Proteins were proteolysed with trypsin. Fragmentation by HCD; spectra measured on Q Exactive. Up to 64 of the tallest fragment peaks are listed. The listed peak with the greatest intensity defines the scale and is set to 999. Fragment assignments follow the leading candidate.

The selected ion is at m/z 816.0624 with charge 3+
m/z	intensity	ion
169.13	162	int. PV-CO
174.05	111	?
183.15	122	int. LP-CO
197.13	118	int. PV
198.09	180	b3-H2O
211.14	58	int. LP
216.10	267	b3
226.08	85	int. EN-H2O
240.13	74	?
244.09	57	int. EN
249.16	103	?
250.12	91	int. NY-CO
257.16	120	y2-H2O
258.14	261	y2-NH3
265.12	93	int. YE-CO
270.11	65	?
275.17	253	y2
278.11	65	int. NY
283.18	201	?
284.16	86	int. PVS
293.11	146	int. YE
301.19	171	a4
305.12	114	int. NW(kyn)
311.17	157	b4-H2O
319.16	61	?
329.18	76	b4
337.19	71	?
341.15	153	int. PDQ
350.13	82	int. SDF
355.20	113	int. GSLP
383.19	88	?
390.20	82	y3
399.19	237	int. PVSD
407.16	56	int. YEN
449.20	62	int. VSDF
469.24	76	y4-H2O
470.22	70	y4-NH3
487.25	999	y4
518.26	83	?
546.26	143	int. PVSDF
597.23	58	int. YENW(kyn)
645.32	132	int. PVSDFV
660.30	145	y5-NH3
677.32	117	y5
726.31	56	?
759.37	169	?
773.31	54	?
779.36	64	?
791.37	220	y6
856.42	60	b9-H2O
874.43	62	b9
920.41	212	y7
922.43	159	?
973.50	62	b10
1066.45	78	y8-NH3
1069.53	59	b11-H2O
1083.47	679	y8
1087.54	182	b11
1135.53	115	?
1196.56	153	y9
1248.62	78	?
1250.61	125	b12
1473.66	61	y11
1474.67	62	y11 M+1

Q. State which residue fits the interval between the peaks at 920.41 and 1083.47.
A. A gap of 163.06 fits tyrosine (Y), residue mass 163.06.

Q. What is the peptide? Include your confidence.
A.
* AGSLPVSDFVNYIYENW(kyn)PDQK [high, 90%]

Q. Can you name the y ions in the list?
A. y2, y3, y4, y5, y6, y7, y8, y9 and y11.

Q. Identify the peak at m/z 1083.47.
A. The ion y8 accounts for m/z 1083.47: the last 8 residues (YENWPDQK), charge 1+.

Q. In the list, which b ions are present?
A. b3, b4, b9, b10, b11 and b12.

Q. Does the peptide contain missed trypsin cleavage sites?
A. There are none.